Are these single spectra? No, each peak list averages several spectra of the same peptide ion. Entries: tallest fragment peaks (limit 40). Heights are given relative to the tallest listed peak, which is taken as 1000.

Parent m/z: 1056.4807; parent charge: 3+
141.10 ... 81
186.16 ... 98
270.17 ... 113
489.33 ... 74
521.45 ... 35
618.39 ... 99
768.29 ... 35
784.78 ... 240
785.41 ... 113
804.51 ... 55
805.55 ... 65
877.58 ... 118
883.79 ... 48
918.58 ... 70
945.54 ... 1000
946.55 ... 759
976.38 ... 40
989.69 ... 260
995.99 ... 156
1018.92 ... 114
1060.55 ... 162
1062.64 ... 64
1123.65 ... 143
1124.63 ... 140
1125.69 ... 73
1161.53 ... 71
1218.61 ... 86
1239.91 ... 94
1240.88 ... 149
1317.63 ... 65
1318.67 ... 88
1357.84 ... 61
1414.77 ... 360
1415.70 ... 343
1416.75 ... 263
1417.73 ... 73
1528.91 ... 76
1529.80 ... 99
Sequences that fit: {"NAPDGSFFLLHAC[Carbamidomethyl]AHN[Deamidated]PTGVDPTEEQWR": "85%", "something else": "15%"}
Monoisotopic mass: 3166.4203 Da | Matched intensity: 60% | Bond coverage: 11 of 27 | Residues the ladder does not order: P3-F7, F8-L10, H11-H15, T18-V20, P22-E24, Q26-R28
Matched peaks:
141.10 ... 81 = unknown
186.16 ... 98 = b2
270.17 ... 113 = unknown
489.33 ... 74 = y3
521.45 ... 35 = unknown
618.39 ... 99 = y4
768.29 ... 35 = unknown
784.78 ... 240 = unknown
785.41 ... 113 = unknown
804.51 ... 55 = unknown
805.55 ... 65 = unknown
877.58 ... 118 = b16++
883.79 ... 48 = unknown
918.58 ... 70 = unknown
945.54 ... 1000 = y7
946.55 ... 759 = y7 iso1
976.38 ... 40 = unknown
989.69 ... 260 = unknown
995.99 ... 156 = b19-H2O++
1018.92 ... 114 = y27+++
1060.55 ... 162 = y8
1062.64 ... 64 = b10
1123.65 ... 143 = unknown
1124.63 ... 140 = unknown
1125.69 ... 73 = unknown
1161.53 ... 71 = unknown
1218.61 ... 86 = unknown
1239.91 ... 94 = y21++
1240.88 ... 149 = unknown
1317.63 ... 65 = y11
1318.67 ... 88 = unknown
1357.84 ... 61 = unknown
1414.77 ... 360 = y12
1415.70 ... 343 = y12 iso1
1416.75 ... 263 = unknown
1417.73 ... 73 = unknown
1528.91 ... 76 = unknown
1529.80 ... 99 = y13

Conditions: This sample is of Zea mays origin. Fragmentation mode: HCD. Fragment tolerance: 0.5 m/z.